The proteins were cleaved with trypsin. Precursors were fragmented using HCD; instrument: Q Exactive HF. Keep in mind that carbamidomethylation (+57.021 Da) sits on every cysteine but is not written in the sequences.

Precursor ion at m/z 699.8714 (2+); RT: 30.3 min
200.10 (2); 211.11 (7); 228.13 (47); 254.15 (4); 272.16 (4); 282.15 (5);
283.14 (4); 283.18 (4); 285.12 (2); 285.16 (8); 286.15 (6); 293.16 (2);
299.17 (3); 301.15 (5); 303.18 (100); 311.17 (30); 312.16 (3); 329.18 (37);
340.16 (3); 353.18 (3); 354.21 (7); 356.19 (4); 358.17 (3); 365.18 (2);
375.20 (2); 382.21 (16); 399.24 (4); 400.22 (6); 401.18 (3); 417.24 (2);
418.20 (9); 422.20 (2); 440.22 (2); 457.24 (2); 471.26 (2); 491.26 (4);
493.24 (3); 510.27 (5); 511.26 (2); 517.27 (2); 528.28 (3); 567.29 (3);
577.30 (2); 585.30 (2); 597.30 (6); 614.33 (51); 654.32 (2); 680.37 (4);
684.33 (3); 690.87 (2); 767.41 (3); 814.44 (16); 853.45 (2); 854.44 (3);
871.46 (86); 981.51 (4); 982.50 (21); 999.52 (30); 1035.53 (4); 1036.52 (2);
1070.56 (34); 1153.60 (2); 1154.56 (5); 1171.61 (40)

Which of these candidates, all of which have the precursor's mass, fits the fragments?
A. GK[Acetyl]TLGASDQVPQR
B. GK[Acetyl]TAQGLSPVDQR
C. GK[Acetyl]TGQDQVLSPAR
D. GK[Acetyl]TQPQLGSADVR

Answer: B (GK[Acetyl]TAQGLSPVDQR). Matched b and y fragment ions: 6 for A, 14 for B, 6 for C and 5 for D.

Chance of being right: 0.98
Assigned peaks: 200.10 = internal AQ, 211.11 = b2-NH3, 228.13 = b2, 254.15 = internal K[Acetyl]T-H2O, 272.16 = internal K[Acetyl]T, 283.14 = internal TAQ-H2O, 286.15 = y2-NH3, 299.17 = internal QGL, 301.15 = internal TAQ, 303.18 = y2, 311.17 = b3-H2O, 312.16 = b3-NH3, 329.18 = b3, 358.17 = internal TAQG, 382.21 = b4-H2O, 400.22 = b4, 401.18 = y3-NH3, 418.20 = y3, 440.22 = internal PVDQ, 471.26 = internal K[Acetyl]TAQ, 491.26 = y9-H2O++, 510.27 = b5-H2O, 517.27 = y4, 528.28 = b5, 567.29 = b6-H2O, 577.30 = y11-H2O++, 585.30 = b6, 597.30 = y5-NH3, 614.33 = y5, 680.37 = b7-H2O, 684.33 = y6-NH3, 690.87 = precursor-H2O++, 767.41 = b8-H2O, 814.44 = y7, 853.45 = y8-H2O, 854.44 = y8-NH3, 871.46 = y8, 981.51 = y9-H2O, 982.50 = y9-NH3, 999.52 = y9, 1070.56 = y10, 1153.60 = y11-H2O, 1171.61 = y11